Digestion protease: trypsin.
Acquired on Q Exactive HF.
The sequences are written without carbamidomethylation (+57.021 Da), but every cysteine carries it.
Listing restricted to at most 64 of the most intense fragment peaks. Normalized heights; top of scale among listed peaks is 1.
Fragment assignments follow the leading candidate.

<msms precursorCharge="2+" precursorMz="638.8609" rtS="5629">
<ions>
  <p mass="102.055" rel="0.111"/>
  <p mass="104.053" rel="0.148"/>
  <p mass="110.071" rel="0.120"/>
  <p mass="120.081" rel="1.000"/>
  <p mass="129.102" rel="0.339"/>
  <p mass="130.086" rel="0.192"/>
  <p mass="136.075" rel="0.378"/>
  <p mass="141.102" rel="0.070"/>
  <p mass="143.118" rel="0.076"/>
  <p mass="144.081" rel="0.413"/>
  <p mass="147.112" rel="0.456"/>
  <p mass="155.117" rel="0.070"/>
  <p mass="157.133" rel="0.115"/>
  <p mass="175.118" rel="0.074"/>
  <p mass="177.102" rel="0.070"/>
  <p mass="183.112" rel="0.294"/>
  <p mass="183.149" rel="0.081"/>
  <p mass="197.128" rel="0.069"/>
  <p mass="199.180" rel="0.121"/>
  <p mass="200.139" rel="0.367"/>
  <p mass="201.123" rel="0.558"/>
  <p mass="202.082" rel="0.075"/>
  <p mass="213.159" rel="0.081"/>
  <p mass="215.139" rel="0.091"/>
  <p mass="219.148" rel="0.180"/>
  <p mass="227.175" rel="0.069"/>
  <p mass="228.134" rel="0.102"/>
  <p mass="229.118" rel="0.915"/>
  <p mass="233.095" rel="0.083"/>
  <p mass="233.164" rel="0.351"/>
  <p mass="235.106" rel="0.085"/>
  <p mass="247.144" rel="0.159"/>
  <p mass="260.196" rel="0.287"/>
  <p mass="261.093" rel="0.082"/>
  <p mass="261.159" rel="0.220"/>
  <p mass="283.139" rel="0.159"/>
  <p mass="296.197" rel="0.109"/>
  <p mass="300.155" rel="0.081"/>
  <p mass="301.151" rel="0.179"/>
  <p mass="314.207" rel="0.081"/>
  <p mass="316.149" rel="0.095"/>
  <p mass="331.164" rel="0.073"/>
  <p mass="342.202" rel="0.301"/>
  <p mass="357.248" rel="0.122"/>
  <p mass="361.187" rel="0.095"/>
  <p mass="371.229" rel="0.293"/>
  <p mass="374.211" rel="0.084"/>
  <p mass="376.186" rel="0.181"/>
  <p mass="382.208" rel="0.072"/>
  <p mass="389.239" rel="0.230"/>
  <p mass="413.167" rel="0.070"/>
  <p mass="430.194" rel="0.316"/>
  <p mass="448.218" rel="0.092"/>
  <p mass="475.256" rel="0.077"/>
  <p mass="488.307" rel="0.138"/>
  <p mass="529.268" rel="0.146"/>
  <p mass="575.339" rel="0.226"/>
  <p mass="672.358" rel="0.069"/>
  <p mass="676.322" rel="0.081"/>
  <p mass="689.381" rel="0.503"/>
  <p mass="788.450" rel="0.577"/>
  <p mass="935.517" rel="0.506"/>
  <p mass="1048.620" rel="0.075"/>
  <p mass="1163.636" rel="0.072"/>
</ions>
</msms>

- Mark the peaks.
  [(147.112, "y1 +K"), (260.196, "y2 +I"), (389.239, "y3 +E"), (488.307, "y4 +V"), (575.339, "y5 +S"), (689.381, "y6 +N"), (788.450, "y7 +V"), (935.517, "y8 +F"), (1163.636, "y10 +DI"), (229.118, "b2 +LD"), (342.202, "b3 +I"), (129.102, "y1-H2O"), (130.086, "y1-NH3"), (371.229, "y3-H2O"), (672.358, "y6-NH3"), (201.123, "a2"), (314.207, "a3"), (202.082, "internal NS"), (219.148, "internal FV-CO"), (233.164, "internal IF-CO"), (247.144, "internal FV"), (261.159, "internal IF"), (283.139, "internal VNS-H2O"), (301.151, "internal VNS"), (316.149, "internal SVE"), (361.187, "internal FVN"), (376.186, "internal DIF"), (430.194, "internal NSVE"), (448.218, "internal FVNS"), (475.256, "internal DIFV"), (102.055, "immonium E"), (120.081, "immonium F")]

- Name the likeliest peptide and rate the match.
  1. LDIFVNSVEIK (99%)